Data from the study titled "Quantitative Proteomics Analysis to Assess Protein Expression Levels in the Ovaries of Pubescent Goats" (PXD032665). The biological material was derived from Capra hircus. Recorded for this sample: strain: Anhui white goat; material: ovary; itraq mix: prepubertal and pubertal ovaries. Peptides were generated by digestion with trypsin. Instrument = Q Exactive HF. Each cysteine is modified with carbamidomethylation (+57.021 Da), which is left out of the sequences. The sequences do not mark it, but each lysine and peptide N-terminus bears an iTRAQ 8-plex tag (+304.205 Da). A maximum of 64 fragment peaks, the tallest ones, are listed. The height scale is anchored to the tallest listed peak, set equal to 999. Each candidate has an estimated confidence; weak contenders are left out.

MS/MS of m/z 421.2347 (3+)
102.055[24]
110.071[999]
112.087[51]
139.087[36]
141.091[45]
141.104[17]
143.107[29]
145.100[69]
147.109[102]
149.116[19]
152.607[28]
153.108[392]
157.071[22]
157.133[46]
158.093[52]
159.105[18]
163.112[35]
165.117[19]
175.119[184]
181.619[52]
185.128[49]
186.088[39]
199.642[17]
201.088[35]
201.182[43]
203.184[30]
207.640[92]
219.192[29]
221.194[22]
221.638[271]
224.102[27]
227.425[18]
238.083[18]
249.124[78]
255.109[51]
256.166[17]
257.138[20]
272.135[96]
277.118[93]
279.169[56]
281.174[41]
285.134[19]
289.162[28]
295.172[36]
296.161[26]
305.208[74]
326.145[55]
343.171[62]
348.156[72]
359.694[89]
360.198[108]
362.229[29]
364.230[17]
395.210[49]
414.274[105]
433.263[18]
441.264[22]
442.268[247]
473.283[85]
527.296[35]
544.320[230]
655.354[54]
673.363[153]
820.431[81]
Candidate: HFEALANR - very strong
Modified residues: only the fixed ones
Elemental formula: C49[13C]7H88N17[15N]O15
Matched intensity: 68%
Cleavages seen: 7 of 7
Precursor neutral mass: 1260.682 Da
Order not shown by the fragments: none
Fragment annotation: 110.071 Imm-H; 221.638 b1++; 442.268 b1; 544.320 y5; 175.119 y1; 673.363 y6; 360.198 y3; 414.274 a1; 272.135 y2-NH3; 277.118 int(FE); 359.694 b3++; 473.283 y4; 820.431 y7; 249.124 int(FE-CO); 348.156 int(FEA); 343.171 y3-NH3; 655.354 y6-H2O; 158.093 y1-NH3; 112.087 Imm-R-NH3; 185.128 int(AL); 395.210 b4++; 157.133 int(AL-CO); 186.088 int(AN); 295.172 b2++; 527.296 y5-NH3; 201.088 int(EA); 289.162 y2; 102.055 Imm-E; 256.166 int(ALA)